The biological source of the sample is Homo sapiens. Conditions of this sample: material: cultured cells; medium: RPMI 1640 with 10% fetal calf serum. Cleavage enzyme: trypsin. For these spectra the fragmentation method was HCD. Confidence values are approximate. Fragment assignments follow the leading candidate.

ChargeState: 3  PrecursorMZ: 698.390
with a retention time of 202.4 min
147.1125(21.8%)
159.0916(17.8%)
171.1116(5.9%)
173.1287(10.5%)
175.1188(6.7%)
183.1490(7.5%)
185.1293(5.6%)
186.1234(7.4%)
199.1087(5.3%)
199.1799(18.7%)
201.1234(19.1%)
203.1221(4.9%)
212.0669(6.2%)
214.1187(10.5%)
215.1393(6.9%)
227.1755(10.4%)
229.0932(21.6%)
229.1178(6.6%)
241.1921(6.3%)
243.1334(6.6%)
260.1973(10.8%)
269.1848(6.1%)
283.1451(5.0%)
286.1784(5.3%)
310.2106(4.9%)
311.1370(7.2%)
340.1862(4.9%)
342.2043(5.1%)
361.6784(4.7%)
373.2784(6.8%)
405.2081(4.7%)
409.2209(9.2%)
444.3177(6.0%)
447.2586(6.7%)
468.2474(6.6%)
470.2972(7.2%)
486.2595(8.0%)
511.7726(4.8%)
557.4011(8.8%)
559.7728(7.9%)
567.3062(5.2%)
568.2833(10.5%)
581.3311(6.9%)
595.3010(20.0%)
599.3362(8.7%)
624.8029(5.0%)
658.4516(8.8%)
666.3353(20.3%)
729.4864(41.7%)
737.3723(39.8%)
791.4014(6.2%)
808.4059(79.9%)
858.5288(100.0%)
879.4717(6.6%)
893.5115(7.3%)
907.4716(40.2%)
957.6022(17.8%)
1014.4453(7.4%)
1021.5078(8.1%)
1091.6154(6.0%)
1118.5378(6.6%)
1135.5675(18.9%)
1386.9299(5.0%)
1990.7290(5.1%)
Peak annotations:
  147.1125 y1 +K
  260.1973 y2 +L
  373.2784 y3 +L
  444.3177 y4 +A
  557.4011 y5 +L
  658.4516 y6 +T
  729.4864 y7 +A
  858.5288 y8 +E
  957.6022 y9 +V
  409.2209 b4
  595.3010 b5 +W
  666.3353 b6 +A
  737.3723 b7 +A
  808.4059 b8 +A
  907.4716 b9 +V
  1021.5078 b10 +N
  1135.5675 b11 +N
  568.2833 b11++
  470.2972 y9-H2O++
  1118.5378 b11-NH3
  559.7728 b11-NH3++
  567.3062 a5
  171.1116 AV internal
  185.1293 AL internal
  186.1234 VN-CO internal
  199.1799 LL-CO internal
  201.1234 VE-CO internal
  214.1187 VN internal
  215.1393 TL internal
  227.1755 LL internal
  229.0932 NN internal
  229.1178 VE internal
  286.1784 ATL internal
  159.0916 imm. W
Match: SALHWAAAVNNVEATLALLK with an M+1 precursor 90%
Modifications: none | Calculated mass: 2091.1477 Da | Share of listed intensity explained: 77% | Bond coverage: 16 of 19 | Protein match: Neurogenic locus notch homolog protein 3 (NOTCH3, Q9UM47) | Residues: 1941-1960 | Residues whose order the peaks leave open: S1-H4